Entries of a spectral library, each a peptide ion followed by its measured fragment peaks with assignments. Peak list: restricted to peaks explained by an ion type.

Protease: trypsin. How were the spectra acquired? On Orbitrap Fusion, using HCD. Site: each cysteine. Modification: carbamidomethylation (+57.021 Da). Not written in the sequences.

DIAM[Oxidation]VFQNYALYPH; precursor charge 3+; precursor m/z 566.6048
156.077[37] y1|201.123[75] a2|219.079[15] internal AM[Oxidation]|219.115[5] internal M[Oxidation]V-CO|229.118[16] b2|235.119[38] y2-H2O|
243.109[3] internal QN|247.111[19] internal M[Oxidation]V|253.129[100] y2|276.134[5] internal FQ|300.155[13] b3|318.147[12] internal AM[Oxidation]V|
416.192[17] y3|447.190[18] b4|518.264[5] a5|529.276[15] y4|546.259[16] b5|600.312[23] y5|
629.324[3] b6-CH4SO|693.327[5] b6|763.375[4] y6|821.387[4] b7|877.416[4] y7|935.428[4] b8
Probability: 99%